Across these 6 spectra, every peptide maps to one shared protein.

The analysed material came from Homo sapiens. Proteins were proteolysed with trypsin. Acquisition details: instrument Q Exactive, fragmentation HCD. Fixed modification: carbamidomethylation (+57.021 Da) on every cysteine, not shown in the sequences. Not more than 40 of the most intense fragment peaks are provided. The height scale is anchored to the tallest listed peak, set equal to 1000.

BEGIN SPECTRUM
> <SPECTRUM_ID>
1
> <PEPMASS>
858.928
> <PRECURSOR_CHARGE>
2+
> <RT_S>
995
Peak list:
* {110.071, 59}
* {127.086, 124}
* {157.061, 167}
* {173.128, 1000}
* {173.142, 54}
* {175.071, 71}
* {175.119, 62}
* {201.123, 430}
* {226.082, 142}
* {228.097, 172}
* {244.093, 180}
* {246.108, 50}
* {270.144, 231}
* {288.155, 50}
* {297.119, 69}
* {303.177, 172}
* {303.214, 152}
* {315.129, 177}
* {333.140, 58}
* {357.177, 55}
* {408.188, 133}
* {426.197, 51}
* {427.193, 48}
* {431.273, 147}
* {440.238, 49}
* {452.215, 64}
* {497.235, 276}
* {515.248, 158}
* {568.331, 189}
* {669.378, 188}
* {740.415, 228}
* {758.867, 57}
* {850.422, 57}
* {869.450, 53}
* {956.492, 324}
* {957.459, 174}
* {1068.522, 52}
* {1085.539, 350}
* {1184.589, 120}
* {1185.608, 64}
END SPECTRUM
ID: SLSSSAVESEATHQRK [almost certain, 99%]
Fragment annotation: imm H at 110.071, int(SS-H2O) at 157.061, a2 at 173.128, int(SS) at 175.071, b2 at 201.123, int(SSA-H2O) at 228.097, int(SSA) at 246.108, b3-H2O at 270.144, b3 at 288.155, y2 at 303.214, int(SSSA) at 333.140, b4-H2O at 357.177, y3 at 431.273, b6-H2O at 515.248, y4 at 568.331, y5 at 669.378, y6 at 740.415, y14(2+) at 758.867, parent-NH3(2+) at 850.422, y7 at 869.450, y8 at 956.492, y9 at 1085.539

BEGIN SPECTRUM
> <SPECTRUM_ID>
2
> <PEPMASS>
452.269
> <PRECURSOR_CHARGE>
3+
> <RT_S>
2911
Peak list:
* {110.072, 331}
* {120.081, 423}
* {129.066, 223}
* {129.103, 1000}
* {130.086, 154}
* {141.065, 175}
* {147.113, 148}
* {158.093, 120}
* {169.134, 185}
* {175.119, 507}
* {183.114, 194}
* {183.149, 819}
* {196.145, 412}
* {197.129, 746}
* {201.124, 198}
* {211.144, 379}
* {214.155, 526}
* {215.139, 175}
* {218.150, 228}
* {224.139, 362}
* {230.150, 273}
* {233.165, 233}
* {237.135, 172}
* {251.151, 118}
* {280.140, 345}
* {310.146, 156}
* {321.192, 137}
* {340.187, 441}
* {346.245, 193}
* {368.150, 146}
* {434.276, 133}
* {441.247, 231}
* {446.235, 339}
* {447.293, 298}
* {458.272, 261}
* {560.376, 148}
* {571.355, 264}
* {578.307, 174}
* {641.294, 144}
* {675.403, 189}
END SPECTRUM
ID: QLPLEVDLTKAK [almost certain, 99%]
Fragment annotation: y1-H2O at 129.103, y1-NH3 at 130.086, y1 at 147.113, y2-NH3 at 201.124, a2 at 214.155, y2 at 218.150, b2-H2O at 224.139, b3-H2O at 321.192, int(PLE) at 340.187, y3 at 346.245, b4-H2O at 434.276, y4 at 447.293, y5 at 560.376, y6 at 675.403

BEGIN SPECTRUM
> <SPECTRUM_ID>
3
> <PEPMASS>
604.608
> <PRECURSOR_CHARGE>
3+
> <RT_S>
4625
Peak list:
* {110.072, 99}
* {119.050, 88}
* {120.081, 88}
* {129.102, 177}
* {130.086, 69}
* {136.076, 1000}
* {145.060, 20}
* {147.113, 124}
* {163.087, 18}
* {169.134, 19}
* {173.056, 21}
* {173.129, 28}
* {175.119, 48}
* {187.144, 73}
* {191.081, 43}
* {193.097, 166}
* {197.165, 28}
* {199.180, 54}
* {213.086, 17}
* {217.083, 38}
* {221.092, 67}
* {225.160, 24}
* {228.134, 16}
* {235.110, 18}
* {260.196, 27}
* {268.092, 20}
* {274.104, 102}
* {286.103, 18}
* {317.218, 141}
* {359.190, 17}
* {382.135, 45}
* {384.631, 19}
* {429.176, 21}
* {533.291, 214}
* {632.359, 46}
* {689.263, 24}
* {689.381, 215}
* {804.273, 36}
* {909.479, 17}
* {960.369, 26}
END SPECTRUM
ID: DGSYHEDVGYGVSEGLK [almost certain, 99%]
Fragment annotation: imm H at 110.072, y1-H2O at 129.102, y1-NH3 at 130.086, imm Y at 136.076, a2 at 145.060, y1 at 147.113, b2 at 173.056, int(GY-CO) at 193.097, int(SE) at 217.083, int(GY) at 221.092, y2 at 260.196, int(SEG) at 274.104, y3 at 317.218, int(HED) at 382.135, y5 at 533.291, y6 at 632.359, y7 at 689.381, b7 at 804.273, b9 at 960.369

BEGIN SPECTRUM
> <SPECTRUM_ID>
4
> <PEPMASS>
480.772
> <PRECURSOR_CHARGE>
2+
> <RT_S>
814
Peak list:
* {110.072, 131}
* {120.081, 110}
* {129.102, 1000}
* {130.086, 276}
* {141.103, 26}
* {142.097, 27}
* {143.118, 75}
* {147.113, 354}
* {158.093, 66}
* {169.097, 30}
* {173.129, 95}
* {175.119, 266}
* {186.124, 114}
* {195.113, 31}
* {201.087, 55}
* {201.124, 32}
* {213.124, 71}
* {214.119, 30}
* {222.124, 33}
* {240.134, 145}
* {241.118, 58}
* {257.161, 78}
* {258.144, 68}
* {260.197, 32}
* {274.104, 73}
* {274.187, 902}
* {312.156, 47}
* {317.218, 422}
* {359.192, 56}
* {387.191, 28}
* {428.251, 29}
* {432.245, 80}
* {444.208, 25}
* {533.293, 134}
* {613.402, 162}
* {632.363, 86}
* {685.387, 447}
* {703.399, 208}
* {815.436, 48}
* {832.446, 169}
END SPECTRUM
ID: KEAVTDGLK [almost certain, 99%]
Fragment annotation: y1-H2O at 129.102, y1-NH3 at 130.086, y1 at 147.113, int(VT-CO) at 173.129, int(EA) at 201.087, int(VT) at 201.124, b2-H2O at 240.134, b2-NH3 at 241.118, b2 at 258.144, y2 at 260.197, int(TDG) at 274.104, b3-NH3 at 312.156, y3 at 317.218, b4 at 428.251, y4 at 432.245, y5 at 533.293, y6 at 632.363, y7-H2O at 685.387, y7 at 703.399, y8 at 832.446

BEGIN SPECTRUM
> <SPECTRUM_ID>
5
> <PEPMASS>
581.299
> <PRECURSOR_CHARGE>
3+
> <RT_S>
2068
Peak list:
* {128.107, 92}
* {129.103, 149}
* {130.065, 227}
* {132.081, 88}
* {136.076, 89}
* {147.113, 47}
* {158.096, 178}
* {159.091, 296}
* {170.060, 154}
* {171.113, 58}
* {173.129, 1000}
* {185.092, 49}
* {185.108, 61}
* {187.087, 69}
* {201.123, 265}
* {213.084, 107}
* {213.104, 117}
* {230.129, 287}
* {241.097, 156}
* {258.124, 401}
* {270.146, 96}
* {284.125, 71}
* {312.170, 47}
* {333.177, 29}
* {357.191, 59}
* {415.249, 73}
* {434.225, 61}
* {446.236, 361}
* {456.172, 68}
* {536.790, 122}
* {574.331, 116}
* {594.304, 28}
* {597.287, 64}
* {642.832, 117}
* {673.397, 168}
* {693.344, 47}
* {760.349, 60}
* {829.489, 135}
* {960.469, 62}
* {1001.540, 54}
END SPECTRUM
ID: WAVTPDAGDGVVKPSSR [almost certain, 99%]
Fragment annotation: imm W at 159.091, a2 at 230.129, b2 at 258.124, int(PDA) at 284.125, b3 at 357.191, y8(2+) at 415.249, y4 at 446.236, int(PDAGD) at 456.172, y11(2+) at 536.790, y5 at 574.331, y12(2+) at 594.304, y13(2+) at 642.832, y6 at 673.397, y14(2+) at 693.344, y8 at 829.489, y10 at 1001.540
Likely also present: SISLYYTGEK/2 at m/z 580.80, with y1 at 147.113, b2 at 201.123, y3 at 333.177, y4 at 434.225, y5 at 597.287, y6 at 760.349, y8 at 960.469

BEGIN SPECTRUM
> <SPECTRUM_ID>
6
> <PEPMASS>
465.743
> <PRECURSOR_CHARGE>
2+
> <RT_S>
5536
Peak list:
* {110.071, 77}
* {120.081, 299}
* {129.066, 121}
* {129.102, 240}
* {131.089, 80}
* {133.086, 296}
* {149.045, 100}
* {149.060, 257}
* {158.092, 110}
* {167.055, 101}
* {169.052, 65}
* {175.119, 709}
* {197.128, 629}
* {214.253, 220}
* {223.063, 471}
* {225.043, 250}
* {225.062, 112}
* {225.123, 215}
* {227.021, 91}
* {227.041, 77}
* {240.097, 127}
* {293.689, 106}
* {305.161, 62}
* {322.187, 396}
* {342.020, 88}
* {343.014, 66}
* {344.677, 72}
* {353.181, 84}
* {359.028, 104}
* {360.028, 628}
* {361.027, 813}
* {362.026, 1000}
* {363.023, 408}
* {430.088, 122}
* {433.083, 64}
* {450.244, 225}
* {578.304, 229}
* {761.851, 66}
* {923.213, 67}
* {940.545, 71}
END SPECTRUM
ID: [Gln->pyro-Glu]-QLQQQFR [almost certain, 99%]
Fragment annotation: imm F at 120.081, y1-NH3 at 158.092, y1 at 175.119, a2 at 197.128, b2 at 225.123, y2-NH3 at 305.161, y2 at 322.187, b3 at 353.181, y3 at 450.244, y4 at 578.304

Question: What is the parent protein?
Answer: DNA repair protein RAD52 homolog (RAD52, P43351).

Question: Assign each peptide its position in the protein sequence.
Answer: DGSYHEDVGYGVSEGLK (117-133), KEAVTDGLK (144-152), QLPLEVDLTKAK (181-192), SLSSSAVESEATHQRK (243-258), QLQQQFR (263-269), WAVTPDAGDGVVKPSSR (332-348).

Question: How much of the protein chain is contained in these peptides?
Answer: Coverage: 78 of 418 residues, 19%.